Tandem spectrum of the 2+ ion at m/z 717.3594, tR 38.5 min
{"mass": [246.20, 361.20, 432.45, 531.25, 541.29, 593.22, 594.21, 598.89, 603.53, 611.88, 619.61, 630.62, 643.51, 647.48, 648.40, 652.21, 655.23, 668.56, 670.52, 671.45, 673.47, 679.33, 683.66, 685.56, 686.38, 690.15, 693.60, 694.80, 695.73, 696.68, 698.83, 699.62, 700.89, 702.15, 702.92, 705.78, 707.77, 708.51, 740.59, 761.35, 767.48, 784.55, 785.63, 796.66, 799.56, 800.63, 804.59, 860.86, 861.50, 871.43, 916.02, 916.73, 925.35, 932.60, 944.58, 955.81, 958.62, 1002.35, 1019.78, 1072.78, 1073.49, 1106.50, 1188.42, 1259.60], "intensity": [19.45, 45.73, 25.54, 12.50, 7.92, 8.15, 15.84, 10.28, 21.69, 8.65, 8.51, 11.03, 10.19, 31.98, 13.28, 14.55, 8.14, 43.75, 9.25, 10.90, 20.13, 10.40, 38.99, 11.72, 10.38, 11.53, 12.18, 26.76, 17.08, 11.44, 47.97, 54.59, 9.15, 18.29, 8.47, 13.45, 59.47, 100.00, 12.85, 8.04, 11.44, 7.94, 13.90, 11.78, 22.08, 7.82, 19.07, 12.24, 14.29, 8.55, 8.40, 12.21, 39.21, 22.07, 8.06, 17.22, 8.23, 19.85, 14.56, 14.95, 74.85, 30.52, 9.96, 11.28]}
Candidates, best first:
1) DIVSSGAMQIADAR [very strong]
PTMs: none
Chemical formula: C58H100N18O22S
Precursor mass error: +4.3 ppm
Matched intensity: 35%
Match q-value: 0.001
From protein: 3-mercaptopyruvate sulfurtransferase (sseA, Q1MHU0)
Observed mass: 1432.704 Da
Interpreted peaks: y2 246.20; y3 361.20; y4 432.45; a6 531.25; b6-H2O 541.29; y12^2 603.53; y6 673.47; prec-H2O^2 708.51; b8 761.35; y7 804.59; b9-H2O 871.43; y9 932.60; y10 1019.78; b11 1073.49; y11 1106.50; b13 1259.60

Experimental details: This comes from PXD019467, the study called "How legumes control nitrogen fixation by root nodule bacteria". Taxonomy: Rhizobium johnstonii 3841. Experimental condition: strain: 3841; material: bacterial cells (nodule bacteroids mixed with free-living cells); mix: unlabelled pea nodule bacteroids vs 15N-labelled free-living cells (AMS with succinate). Proteins were cut into peptides with trypsin. Fragment spectra were generated by CID and measured on LTQ Orbitrap. Low-resolution MS/MS; allow 0.5 m/z on fragment masses.